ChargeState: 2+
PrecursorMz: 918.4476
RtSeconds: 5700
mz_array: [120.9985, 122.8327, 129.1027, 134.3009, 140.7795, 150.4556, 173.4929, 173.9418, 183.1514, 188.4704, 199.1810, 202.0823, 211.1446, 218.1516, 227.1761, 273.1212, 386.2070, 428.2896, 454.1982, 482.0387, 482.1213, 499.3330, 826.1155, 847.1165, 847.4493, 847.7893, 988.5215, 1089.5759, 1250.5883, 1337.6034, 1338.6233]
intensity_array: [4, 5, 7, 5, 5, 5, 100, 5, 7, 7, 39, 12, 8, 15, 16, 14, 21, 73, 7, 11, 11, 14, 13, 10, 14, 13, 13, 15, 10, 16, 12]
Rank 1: IISNASC(cm)TTNC(cm)LAPLAK
Probability: 0.99
Competing matches: none
Modifications: carboxymethylation on C7 and carboxymethylation on C11
Formula: C76H130N20O28S2
Theoretical neutral mass: 1834.8805 Da
Matched intensity: 55%
Backbone bonds with an ion: 8 of 16
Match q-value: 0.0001
Protein match: Glyceraldehyde-3-phosphate dehydrogenase (GAPDH, P04406)
Location: 146-162
Organism: Homo sapiens
Neutral mass: 1834.881 Da
Stretches of unproven order: S3-A5, T9-L12, P14-L15, A16-K17
Explained peaks:
* 129.1027 = y1-H2O
* 183.1514 = int PL-CO
* 199.1810 = a2
* 202.0823 = int SN
* 211.1446 = int PL
* 218.1516 = y2
* 227.1761 = b2
* 273.1212 = int SNA
* 386.2070 = int ISNA
* 428.2896 = y4
* 499.3330 = y5
* 988.5215 = y9
* 1089.5759 = y10
* 1250.5883 = y11
* 1337.6034 = y12

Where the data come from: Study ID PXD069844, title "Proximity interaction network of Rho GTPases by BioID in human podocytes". The origin of the sample is Homo sapiens. Conditions of this sample: material: immortalized podocytes, streptavidin pulldown; treatment: BioID bait Rac1; genotype: wild type. The digesting enzyme was trypsin. Mass spectrometer: Orbitrap Fusion.